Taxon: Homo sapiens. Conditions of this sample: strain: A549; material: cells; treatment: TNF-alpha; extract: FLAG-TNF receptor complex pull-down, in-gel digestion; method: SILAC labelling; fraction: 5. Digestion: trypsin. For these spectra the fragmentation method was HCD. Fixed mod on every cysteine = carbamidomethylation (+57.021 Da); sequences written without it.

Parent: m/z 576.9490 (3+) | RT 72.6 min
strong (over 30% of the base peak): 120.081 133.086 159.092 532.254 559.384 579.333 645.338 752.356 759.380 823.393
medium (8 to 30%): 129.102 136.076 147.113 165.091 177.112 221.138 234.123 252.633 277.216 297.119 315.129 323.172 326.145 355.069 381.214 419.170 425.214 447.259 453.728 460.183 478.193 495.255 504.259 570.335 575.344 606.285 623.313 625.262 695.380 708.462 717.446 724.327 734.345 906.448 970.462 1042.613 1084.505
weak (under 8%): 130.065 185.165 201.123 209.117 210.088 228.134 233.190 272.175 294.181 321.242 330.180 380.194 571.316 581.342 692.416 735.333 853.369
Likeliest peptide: RDM(ox)ILNFAEQNSFK, 99%
Modified residues: oxidation on M3
Theoretical neutral mass: 1727.8301 Da
Matched intensity: 58%
Bonds covered: 11 of 13
Protein match: 6-phosphofructo-2-kinase/fructose-2,6-bisphosphatase 2 (PFKFB2, O60825)
Protein's organism: Homo sapiens
Neutral mass: 1727.825 Da
Assignments: 120.081 imm F, 129.102 y1-H2O, 147.113 y1, 210.088 b3²⁺, 228.134 LN internal, 294.181 y2, 323.172 b5²⁺, 380.194 b6²⁺, 381.214 y3, 419.170 b3, 453.728 b7²⁺, 495.255 y4, 504.259 a4, 532.254 b4, 581.342 b5-CH4SO, 606.285 y5-NH3, 623.313 y5, 645.338 b5, 695.380 b6-CH4SO, 734.345 y6-H2O, 735.333 y6-NH3, 752.356 y6, 759.380 b6, 823.393 y7, 906.448 b7, 970.462 y8, 1084.505 y9